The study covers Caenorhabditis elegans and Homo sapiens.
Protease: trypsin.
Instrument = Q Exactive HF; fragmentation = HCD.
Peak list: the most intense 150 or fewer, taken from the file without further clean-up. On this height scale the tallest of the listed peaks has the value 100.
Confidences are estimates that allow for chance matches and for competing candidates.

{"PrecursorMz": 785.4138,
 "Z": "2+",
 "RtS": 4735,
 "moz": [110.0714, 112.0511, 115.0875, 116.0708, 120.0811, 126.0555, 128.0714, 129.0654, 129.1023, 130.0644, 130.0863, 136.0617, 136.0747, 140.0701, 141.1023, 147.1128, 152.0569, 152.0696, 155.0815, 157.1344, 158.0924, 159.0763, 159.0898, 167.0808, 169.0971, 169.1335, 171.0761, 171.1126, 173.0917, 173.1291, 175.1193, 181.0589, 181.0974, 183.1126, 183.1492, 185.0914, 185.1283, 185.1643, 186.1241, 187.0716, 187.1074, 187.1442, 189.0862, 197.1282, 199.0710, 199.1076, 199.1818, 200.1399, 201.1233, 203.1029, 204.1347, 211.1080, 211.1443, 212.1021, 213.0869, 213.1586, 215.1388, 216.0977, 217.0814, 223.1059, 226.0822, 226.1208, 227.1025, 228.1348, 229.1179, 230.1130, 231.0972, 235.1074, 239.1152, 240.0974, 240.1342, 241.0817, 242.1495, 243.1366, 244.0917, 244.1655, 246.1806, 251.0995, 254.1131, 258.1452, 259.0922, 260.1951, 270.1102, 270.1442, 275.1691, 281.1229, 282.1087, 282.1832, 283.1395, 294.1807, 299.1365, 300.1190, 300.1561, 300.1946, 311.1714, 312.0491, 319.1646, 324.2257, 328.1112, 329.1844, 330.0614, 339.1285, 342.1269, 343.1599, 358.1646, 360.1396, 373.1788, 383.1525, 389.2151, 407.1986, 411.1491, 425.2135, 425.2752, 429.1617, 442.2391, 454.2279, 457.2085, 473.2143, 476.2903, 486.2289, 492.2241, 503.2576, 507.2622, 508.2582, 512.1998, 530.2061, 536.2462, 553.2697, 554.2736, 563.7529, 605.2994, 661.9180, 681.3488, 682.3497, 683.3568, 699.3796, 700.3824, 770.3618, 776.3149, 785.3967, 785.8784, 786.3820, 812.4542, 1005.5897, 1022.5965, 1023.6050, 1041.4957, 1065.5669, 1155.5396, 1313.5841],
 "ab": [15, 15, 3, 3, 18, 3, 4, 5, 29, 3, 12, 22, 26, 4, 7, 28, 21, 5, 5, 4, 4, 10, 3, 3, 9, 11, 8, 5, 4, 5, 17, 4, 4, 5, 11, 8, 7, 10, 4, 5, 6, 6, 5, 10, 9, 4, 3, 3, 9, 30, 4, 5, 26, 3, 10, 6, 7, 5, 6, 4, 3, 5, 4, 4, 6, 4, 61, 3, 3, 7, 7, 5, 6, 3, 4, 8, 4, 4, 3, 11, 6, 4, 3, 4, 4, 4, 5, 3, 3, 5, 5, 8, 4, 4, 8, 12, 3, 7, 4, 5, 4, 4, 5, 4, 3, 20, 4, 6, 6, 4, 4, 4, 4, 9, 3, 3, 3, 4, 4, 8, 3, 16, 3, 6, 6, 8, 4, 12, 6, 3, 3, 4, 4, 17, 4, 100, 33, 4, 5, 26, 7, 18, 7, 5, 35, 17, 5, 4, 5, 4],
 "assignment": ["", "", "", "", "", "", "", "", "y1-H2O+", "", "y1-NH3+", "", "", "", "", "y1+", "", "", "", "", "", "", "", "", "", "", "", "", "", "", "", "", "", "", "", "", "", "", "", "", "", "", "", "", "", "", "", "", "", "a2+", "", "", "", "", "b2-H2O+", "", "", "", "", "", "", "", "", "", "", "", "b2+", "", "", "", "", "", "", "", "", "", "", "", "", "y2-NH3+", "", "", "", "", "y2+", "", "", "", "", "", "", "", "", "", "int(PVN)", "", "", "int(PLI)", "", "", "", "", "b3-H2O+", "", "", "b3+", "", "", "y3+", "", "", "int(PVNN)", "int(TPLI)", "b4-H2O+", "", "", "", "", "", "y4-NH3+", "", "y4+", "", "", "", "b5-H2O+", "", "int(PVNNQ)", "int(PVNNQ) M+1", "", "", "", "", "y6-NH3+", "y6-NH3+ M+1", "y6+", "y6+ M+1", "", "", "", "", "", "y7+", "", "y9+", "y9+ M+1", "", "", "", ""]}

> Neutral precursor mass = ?
The value is 1568.813 Da, the product of (m/z − 1.00728) and 2.

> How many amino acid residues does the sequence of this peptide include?
Number of residues: 14.

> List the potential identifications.
TEESTPLIPVNNQK - 99%

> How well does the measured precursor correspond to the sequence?
The deviation from the calculated m/z of 785.4096 is +5.4 ppm.

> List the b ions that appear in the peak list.
b2 and b3.

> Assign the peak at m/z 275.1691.
The ion y2+ accounts for m/z 275.1691: the last 2 residues (QK), charge 1+.